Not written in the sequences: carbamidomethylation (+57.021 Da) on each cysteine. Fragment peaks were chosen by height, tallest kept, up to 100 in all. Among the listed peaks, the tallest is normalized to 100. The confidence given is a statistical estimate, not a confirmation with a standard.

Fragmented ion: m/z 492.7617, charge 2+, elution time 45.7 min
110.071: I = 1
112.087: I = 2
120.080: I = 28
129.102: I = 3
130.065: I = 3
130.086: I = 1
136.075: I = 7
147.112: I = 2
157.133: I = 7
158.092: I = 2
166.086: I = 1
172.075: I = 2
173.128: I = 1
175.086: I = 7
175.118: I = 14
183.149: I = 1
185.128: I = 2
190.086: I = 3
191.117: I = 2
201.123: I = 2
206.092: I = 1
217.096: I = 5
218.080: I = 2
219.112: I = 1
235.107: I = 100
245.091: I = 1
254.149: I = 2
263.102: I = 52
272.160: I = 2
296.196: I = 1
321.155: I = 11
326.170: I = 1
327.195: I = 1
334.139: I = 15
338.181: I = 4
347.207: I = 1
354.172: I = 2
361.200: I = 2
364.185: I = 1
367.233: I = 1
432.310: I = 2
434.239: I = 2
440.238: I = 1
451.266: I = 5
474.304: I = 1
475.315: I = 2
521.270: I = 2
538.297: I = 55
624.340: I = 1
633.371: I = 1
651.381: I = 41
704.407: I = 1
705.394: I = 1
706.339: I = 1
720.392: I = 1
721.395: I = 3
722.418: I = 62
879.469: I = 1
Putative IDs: {"DFAISLYR": "99%"}
Mods: none
Chemical formula: C46H69N11O13
Calculated monoisotopic mass: 983.5076 Da
Matched intensity: 89%
Bond coverage: 6 of 7
Cleavage: one end was not made by the enzyme
Order taken from the database: D1-F2
What each peak is: imm. R-NH3 112.087, imm. F 120.080, imm. Y 136.075, internal-AI-CO 157.133, y1-NH3 158.092, internal-IS-CO 173.128, y1 175.118, internal-AI 185.128, internal-FA-CO 191.117, internal-IS 201.123, internal-FA 219.112, a2 235.107, b2-H2O 245.091, internal-AIS-H2O 254.149, b2 263.102, internal-AIS 272.160, y2-NH3 321.155, b3 334.139, y2 338.181, internal-SLY 364.185, y3-NH3 434.239, y3 451.266, y4-NH3 521.270, y4 538.297, y5-H2O 633.371, y5 651.381, y6-H2O 704.407, y6-NH3 705.394, y6 722.418

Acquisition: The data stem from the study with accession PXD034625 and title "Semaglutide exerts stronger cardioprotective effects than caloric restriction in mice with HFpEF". Organism of origin: Mus musculus. The proteins underwent trypsin digestion. The method of fragmentation was HCD.